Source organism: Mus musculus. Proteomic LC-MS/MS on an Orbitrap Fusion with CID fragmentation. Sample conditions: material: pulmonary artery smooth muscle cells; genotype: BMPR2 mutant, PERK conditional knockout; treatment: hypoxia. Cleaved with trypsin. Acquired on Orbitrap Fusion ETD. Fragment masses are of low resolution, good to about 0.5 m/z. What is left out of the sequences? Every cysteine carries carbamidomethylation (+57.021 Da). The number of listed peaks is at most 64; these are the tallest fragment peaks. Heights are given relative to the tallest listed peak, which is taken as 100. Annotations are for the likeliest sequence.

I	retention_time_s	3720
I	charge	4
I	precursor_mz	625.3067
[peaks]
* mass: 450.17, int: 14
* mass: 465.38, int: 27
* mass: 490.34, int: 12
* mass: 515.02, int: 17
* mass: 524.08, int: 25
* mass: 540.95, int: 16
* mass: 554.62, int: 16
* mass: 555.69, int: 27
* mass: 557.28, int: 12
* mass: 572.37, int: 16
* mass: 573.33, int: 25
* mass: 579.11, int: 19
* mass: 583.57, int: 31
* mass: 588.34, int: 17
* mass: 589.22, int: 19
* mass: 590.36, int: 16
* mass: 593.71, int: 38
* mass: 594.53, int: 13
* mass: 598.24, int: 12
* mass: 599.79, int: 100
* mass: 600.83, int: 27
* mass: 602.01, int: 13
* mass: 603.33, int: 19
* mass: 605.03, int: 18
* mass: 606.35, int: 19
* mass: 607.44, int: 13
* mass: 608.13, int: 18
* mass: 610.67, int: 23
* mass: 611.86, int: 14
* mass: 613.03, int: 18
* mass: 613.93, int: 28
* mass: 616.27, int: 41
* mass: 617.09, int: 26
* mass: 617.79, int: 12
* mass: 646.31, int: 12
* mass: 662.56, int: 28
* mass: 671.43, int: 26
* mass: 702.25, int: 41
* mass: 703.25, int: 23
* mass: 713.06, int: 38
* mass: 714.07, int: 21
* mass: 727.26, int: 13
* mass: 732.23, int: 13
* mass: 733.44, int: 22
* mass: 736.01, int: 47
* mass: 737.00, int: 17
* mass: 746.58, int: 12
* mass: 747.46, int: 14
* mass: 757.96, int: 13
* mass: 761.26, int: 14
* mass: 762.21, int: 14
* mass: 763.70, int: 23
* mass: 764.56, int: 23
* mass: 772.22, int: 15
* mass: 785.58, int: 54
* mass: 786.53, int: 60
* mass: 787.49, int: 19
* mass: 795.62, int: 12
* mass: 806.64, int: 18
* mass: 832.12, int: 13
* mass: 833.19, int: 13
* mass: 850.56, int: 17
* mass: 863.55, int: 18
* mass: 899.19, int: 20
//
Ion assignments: 583.57 is y11 2+, 589.22 is b5, 599.79 is y17 3+, 662.56 is y13 2+, 702.25 is b6, 703.25 is b6 isotope, 713.06 is y14 2+, 786.53 is y15 2+, 850.56 is y16 2+, 899.19 is y17 2+
Candidate peptides:
- DKDDDLPQFTSAGESFNKLVSGK (secure)
Error: +0.2 ppm
Backbone bonds with an ion: 7 of 22
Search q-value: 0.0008
Protein: Cytosol aminopeptidase (Lap3, Q9CPY7)
Protein positions: 44-66
Taxon: Mus musculus